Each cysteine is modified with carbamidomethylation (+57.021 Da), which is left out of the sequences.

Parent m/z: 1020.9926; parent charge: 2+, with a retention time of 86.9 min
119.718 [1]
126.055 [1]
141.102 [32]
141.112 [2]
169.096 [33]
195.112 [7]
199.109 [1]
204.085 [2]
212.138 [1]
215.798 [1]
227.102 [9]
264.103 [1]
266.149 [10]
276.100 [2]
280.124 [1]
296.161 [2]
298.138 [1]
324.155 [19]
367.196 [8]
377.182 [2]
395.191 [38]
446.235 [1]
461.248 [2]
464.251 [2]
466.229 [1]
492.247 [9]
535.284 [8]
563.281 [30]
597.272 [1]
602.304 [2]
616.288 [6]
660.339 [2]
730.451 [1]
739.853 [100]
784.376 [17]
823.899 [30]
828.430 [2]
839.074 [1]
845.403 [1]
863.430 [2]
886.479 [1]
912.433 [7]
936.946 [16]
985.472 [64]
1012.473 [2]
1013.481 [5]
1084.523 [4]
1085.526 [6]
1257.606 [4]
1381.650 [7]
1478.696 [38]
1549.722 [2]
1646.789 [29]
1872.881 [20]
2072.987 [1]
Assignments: y2 276.100 | y5 616.288 | y7 784.376 | y9 912.433 | y10 1013.481 | y11 1084.523 | y14 1381.650 | y15 1478.696 | y15++ 739.853 | y17 1646.789 | y17++ 823.899 | y19 1872.881 | y19++ 936.946 | y20++ 985.472 | b2 169.096 | b3 266.149 | b4 395.191 | b5 492.247 | b6 563.281 | b7 660.339 | b9 828.430 | b14 1257.606 | b4-H2O 377.182 | a2 141.102 | a4 367.196 | a5 464.251 | a6 535.284 | precursor-NH3++ 1012.473 | int(PP) 195.112 | int(PE-CO) 199.109 | int(PE) 227.102 | int(EPA) 298.138 | int(PPE) 324.155 | int(PPAEA) 466.229 | y11 iso1 1085.526
Best candidate: APPEPAPPAEATGAPAPSRPC (almost certain)
Elemental formula: C88H137N25O29S
Monoisotopic mass: 2039.9735 Da
Precursor error: -1.4 ppm
Explained intensity: 95%
Cleavages seen: 14 of 20
From protein: Matrix-remodeling-associated protein 7 (MXRA7, P84157)
Order taken from the database: P8-A9, G13-A14, P15-A16, P17-R19, P20-C21

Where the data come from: Species sampled: Homo sapiens. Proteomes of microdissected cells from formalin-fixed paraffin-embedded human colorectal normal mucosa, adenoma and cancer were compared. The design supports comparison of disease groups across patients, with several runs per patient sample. Recorded for this sample: material: colorectal tissue, microdissected cells (FFPE); clinical group: cancer. Method used for fragmentation: HCD.